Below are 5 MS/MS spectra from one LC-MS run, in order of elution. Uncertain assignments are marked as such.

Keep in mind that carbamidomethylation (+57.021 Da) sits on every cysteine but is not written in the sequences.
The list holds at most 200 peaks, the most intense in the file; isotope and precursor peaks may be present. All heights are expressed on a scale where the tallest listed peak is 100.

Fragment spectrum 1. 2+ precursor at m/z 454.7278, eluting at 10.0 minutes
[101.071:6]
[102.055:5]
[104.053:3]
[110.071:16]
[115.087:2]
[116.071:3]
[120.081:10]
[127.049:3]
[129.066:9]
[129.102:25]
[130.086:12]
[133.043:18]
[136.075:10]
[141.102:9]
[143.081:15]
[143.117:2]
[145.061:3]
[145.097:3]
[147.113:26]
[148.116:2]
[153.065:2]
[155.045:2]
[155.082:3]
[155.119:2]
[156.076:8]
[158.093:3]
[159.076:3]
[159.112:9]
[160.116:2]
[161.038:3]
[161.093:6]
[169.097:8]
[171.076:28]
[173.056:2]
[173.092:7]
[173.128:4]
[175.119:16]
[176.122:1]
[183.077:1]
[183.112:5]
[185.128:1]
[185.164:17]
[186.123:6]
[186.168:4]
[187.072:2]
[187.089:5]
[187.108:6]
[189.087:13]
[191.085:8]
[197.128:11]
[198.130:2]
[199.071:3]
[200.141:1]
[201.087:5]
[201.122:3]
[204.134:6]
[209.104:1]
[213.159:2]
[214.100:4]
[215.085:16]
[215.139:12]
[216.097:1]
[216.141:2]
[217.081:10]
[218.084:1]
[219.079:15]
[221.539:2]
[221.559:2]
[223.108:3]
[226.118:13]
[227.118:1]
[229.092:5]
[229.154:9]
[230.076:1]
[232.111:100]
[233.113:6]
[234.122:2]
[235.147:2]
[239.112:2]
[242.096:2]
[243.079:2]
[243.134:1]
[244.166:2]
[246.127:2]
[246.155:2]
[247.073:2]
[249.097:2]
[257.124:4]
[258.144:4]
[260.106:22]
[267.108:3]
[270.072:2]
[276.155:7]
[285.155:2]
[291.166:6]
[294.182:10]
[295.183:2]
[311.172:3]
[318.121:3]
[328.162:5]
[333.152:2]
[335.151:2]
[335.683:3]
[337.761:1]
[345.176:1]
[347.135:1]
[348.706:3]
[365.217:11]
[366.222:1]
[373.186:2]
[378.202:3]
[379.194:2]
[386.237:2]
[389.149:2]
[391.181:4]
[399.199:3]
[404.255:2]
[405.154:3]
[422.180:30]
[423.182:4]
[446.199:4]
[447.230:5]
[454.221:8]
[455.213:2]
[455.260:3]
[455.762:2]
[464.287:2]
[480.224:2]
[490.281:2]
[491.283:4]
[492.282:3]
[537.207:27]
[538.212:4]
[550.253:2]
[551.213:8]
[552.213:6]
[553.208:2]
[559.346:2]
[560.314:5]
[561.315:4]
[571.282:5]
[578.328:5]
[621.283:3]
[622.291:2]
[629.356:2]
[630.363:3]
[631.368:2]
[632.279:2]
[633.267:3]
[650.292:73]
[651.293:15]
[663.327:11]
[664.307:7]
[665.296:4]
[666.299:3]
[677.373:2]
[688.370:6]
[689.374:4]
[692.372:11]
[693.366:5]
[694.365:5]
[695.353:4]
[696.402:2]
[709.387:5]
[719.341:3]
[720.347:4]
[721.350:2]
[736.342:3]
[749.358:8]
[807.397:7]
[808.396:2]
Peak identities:
- immonium F, 120.081
- y1-H2O, 129.102
- y1-NH3, 130.086
- y1, 147.113
- y1 iso1, 148.116
- a2, 189.087
- b2-H2O, 199.071
- b2, 217.081
- b2 iso1, 218.084
- y2, 294.182
- y2 iso1, 295.183
- y3, 365.217
- y3 iso1, 366.222
- y4, 464.287
- y5, 578.328
- y6, 692.372
- y7, 807.397
- y7 iso1, 808.396
Proposed peptides:
1. TDNNVAFK	fairly confident, 90%
Molecular formula: C39H61N11O14; Precursor mass error: +1.2 ppm; Order taken from the database: none
Probably co-isolated: CVLDSCR (2+, m/z 455.20): y1 175.119, b2 260.106, y2 335.151, y3 422.180, y4 537.207, y5 650.292, y6 749.358

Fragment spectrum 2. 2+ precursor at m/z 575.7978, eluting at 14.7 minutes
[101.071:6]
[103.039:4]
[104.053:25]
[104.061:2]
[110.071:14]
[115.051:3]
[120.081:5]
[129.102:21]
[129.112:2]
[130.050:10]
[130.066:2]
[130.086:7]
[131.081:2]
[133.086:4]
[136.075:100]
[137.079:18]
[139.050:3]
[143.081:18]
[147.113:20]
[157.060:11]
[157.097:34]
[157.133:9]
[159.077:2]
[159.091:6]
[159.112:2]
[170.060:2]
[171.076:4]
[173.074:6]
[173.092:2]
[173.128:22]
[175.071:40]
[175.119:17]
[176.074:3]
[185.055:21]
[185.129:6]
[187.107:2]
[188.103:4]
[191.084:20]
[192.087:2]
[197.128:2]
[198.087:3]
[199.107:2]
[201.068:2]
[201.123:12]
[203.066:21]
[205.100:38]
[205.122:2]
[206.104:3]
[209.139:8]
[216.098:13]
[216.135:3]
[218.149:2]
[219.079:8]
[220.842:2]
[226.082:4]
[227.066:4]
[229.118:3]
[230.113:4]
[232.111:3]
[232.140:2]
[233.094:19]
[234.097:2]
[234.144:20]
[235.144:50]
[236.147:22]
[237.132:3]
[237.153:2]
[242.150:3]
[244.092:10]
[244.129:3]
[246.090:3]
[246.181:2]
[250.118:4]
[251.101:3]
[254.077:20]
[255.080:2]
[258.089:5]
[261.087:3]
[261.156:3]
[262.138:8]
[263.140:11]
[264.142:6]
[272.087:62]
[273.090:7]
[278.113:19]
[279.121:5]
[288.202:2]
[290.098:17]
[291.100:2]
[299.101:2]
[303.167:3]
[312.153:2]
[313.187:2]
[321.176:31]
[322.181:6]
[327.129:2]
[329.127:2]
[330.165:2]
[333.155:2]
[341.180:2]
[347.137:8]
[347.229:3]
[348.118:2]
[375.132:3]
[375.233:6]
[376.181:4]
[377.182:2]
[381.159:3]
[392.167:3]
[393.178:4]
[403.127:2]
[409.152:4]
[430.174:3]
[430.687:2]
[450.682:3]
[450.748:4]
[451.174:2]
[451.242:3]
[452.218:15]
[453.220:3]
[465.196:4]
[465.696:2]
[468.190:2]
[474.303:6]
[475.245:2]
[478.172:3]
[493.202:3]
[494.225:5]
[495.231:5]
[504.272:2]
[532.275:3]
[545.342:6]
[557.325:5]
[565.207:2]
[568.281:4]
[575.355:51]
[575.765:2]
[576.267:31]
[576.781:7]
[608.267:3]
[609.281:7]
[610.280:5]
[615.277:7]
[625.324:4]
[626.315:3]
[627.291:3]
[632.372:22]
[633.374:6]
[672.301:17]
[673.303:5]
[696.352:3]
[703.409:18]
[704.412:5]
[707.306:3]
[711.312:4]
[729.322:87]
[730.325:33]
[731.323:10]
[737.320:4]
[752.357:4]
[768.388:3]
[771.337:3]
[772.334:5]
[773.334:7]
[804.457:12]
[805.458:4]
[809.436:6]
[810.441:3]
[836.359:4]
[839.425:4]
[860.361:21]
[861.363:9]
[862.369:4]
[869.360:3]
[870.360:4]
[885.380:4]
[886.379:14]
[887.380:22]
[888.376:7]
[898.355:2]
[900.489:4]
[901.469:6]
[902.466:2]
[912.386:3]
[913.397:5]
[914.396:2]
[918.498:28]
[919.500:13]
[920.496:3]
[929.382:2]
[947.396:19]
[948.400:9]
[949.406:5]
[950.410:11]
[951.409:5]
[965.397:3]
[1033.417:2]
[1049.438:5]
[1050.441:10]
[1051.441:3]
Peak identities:
- immonium Q, 101.071
- immonium M, 104.053
- immonium R, 129.112
- y1, 175.119
- a2, 191.084
- a2 iso1, 192.087
- b2-H2O, 201.068
- b2, 219.079
- y2, 288.202
- b3-H2O, 329.127
- b3, 347.137
- y3, 375.233
- b4-H2O, 430.174
- y4, 504.272
- y5, 632.372
- y5 iso1, 633.374
- y6, 703.409
- y6 iso1, 704.412
- y7, 804.457
- y7 iso1, 805.458
Proposed peptides:
1. M[+15.9949]AQTAKESLR	leaning, 70%
Probably co-isolated: VYNYNTMDK (2+, m/z 574.26): y1 147.113, y2 262.138, b2 263.140, b3 377.182, y3 393.178, y4 494.225, y5 608.267, y6 771.337, y7 885.380, b7 886.379

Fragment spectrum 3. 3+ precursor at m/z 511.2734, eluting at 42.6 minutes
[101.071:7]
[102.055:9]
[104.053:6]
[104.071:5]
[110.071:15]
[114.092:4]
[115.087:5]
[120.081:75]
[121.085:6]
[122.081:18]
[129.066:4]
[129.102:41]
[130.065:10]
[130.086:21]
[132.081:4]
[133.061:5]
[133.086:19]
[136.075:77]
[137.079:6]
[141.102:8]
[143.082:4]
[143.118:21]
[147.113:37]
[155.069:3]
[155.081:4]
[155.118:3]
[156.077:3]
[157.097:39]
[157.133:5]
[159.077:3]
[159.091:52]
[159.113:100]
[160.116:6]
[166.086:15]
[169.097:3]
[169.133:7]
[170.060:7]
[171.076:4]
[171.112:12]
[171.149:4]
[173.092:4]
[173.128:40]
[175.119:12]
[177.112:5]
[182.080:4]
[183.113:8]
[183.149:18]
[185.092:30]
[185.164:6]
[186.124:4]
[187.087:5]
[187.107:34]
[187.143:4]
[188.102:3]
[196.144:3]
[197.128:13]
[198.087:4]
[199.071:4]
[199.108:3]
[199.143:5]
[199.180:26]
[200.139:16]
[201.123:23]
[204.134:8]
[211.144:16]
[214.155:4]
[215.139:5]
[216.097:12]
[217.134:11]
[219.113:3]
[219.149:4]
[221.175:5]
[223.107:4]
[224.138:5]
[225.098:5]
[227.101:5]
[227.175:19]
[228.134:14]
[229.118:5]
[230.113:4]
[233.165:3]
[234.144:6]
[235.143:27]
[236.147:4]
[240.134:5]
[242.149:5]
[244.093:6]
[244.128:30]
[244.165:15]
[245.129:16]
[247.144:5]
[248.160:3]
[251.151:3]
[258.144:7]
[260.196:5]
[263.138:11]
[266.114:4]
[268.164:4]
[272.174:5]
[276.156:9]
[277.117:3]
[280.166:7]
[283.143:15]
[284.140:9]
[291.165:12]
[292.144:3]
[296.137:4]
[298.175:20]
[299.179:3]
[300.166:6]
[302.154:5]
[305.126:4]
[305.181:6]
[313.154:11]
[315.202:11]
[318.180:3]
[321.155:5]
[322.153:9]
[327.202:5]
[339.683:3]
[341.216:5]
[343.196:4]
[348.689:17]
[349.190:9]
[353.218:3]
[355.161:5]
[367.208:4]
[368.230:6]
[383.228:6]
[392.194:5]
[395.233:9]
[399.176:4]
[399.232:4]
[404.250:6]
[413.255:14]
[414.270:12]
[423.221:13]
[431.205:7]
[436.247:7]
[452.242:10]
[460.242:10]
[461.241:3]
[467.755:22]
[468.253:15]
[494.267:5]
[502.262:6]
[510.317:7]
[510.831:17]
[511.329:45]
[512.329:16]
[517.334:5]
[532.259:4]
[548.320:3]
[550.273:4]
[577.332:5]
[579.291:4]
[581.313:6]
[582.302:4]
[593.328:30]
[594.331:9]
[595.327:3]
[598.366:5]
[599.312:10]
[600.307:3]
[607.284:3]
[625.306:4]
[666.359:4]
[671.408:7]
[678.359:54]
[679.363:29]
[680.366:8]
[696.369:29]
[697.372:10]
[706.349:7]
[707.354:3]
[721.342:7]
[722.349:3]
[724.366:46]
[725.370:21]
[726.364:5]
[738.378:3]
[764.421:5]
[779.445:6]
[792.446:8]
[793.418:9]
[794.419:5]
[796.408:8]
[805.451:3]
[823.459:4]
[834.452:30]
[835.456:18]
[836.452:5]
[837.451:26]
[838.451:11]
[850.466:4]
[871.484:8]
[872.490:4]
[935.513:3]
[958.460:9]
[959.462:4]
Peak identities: none
Proposed peptides: unassigned

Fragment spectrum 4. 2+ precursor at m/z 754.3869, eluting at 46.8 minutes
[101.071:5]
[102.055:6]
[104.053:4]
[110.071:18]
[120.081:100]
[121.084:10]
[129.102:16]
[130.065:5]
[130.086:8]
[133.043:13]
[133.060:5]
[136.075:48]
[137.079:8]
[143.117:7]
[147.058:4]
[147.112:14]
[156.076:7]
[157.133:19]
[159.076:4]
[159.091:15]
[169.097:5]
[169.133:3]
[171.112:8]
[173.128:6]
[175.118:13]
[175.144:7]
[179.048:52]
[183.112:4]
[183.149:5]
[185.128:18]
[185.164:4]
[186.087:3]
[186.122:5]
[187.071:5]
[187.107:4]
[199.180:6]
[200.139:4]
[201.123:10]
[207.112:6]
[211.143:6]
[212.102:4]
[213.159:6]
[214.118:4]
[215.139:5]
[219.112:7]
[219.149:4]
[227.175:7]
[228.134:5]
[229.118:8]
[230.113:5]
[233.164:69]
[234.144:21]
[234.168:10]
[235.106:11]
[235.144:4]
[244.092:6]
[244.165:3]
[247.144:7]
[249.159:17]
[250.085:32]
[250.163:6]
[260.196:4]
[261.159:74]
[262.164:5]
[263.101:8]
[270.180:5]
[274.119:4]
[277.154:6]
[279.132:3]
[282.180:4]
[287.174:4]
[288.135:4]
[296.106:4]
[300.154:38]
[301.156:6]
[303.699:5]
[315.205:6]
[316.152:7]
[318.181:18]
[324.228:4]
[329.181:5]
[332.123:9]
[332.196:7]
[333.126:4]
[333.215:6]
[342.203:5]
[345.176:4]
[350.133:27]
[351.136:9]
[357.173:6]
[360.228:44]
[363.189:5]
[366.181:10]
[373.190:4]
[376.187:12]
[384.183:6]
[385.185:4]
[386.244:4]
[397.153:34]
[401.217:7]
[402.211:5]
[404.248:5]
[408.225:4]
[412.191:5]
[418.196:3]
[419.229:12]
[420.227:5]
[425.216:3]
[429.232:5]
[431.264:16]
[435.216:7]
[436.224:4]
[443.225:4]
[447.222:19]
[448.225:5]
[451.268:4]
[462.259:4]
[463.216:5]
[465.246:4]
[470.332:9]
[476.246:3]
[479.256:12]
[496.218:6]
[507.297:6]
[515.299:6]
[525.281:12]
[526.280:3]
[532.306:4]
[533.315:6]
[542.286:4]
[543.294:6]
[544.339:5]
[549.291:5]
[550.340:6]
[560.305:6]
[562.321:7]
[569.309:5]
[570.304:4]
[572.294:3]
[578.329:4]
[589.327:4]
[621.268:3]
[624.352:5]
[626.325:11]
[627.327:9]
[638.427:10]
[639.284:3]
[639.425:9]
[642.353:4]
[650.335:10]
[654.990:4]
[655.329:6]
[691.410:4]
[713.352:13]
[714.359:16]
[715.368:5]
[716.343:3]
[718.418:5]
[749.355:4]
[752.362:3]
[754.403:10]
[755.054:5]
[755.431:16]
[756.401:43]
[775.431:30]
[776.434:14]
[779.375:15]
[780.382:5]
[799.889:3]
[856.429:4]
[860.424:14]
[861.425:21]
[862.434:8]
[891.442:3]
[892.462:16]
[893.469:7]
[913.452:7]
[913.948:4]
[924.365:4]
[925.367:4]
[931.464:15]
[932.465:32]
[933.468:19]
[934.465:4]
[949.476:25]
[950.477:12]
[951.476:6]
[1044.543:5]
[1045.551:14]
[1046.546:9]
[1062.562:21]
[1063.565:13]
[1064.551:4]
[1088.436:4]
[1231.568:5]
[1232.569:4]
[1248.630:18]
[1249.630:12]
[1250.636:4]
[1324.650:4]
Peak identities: none
Proposed peptides: no confident match

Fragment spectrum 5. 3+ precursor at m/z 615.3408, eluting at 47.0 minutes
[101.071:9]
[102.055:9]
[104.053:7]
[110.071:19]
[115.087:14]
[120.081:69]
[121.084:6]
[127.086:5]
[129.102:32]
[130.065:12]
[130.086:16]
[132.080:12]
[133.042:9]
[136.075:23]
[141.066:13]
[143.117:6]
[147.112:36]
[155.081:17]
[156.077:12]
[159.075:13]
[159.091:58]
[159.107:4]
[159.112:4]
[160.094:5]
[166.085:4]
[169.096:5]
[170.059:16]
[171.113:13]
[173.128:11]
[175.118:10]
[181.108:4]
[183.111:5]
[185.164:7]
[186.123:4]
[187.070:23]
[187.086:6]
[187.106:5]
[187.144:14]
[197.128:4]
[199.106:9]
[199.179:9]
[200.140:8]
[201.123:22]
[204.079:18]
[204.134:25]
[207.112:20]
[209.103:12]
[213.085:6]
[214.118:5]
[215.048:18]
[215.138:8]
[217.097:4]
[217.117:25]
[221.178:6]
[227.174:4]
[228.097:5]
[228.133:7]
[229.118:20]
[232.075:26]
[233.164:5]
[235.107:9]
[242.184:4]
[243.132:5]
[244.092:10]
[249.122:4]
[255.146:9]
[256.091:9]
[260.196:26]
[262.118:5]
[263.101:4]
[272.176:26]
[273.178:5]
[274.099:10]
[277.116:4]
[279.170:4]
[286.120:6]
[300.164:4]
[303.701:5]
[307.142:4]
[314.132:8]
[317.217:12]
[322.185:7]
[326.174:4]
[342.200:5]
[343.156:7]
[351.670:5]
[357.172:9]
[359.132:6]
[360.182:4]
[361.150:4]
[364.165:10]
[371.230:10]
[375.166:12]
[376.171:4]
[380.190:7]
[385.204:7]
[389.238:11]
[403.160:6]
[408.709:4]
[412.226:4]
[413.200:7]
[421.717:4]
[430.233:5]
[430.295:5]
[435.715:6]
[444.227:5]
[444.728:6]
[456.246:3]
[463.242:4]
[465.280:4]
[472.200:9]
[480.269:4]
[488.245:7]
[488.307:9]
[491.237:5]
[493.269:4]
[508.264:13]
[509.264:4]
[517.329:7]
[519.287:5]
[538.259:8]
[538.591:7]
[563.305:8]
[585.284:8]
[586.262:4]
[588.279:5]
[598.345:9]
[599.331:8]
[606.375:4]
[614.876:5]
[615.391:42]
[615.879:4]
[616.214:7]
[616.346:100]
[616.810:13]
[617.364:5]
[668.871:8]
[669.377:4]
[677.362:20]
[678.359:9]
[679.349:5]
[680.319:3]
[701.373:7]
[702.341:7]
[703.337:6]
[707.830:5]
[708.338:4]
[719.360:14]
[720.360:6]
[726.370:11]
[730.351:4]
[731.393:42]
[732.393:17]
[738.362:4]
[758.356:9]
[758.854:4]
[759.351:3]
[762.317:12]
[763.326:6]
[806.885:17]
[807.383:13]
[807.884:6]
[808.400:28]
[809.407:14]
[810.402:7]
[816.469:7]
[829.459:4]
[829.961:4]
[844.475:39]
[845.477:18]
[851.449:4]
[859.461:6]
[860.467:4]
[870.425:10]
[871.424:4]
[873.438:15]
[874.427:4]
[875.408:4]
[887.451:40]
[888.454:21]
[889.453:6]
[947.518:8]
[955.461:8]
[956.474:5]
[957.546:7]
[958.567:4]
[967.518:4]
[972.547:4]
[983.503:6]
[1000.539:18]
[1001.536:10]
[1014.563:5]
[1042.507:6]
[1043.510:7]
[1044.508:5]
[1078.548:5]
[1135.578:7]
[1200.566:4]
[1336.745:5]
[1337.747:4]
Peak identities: none
Proposed peptides: unassigned

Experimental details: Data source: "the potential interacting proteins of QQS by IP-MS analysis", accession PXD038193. The analysed material came from Arabidopsis thaliana. Sample details: material: anthers; time: flower stage 12-15; genotype: QQS overexpression (35S:QQS-Flag); extract: anti-FLAG immunoprecipitation. Digestion protease: trypsin. Recorded with HCD fragmentation (instrument: LTQ).